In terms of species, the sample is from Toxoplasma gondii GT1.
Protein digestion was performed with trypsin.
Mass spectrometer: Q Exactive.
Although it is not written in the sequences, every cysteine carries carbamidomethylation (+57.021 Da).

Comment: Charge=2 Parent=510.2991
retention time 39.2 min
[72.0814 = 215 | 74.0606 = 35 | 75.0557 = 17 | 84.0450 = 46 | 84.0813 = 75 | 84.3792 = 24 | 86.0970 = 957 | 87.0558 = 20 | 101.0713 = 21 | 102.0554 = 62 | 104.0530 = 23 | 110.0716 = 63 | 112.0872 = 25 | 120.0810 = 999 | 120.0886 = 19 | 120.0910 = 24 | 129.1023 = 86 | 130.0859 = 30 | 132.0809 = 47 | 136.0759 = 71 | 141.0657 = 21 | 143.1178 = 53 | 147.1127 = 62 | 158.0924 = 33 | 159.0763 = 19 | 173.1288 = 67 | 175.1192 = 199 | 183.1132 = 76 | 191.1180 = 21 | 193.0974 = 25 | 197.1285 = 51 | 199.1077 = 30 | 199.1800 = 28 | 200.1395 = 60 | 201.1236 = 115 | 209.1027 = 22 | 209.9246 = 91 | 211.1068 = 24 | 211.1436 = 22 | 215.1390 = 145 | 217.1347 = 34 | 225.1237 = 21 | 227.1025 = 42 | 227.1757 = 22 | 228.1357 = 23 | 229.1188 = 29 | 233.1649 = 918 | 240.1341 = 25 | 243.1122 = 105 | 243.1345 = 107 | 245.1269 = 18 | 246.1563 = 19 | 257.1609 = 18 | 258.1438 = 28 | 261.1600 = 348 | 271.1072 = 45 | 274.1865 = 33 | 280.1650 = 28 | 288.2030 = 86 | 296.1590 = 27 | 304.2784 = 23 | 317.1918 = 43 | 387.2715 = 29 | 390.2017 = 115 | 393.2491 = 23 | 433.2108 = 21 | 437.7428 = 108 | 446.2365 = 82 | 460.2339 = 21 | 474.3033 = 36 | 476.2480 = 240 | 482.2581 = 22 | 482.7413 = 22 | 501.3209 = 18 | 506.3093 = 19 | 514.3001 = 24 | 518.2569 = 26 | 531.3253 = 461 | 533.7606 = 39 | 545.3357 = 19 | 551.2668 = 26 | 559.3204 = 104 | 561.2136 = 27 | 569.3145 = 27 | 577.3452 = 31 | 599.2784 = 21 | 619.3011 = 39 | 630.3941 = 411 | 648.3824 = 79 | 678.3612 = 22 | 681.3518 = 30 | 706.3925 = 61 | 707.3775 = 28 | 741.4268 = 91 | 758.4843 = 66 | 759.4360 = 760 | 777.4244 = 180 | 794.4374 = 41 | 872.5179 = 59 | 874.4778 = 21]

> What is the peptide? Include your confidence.
FLEVGSLVR
Confidence: 99%

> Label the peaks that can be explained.
imm. V at 72.0814, imm. E-H2O at 84.0450, imm. L/I at 86.0970, imm. E at 102.0554, imm. R-NH3 at 112.0872, imm. F at 120.0810, y1-NH3 at 158.0924, int SL-CO at 173.1288, y1 at 175.1192, int SL-H2O at 183.1132, int SL at 201.1236, int EV-H2O at 211.1068, int LE-CO at 215.1390, int LE-H2O at 225.1237, int EV at 229.1188, a2 at 233.1649, int GSL-H2O at 240.1341, int LE at 243.1345, y2-NH3 at 257.1609, int GSL at 258.1438, b2 at 261.1600, y2 at 274.1865, y3 at 387.2715, b3 at 390.2017, y4 at 474.3033, y5-NH3 at 514.3001, y5 at 531.3253, y6 at 630.3941, y7-H2O at 741.4268, y7 at 759.4360, y8 at 872.5179
Apparently also in the isolation window: FPEAALFAR/2 at m/z 511.28, with b2 at 245.1269, y2 at 246.1563, y4 at 506.3093, y5 at 577.3452, y6 at 648.3824, y7 at 777.4244, y8 at 874.4778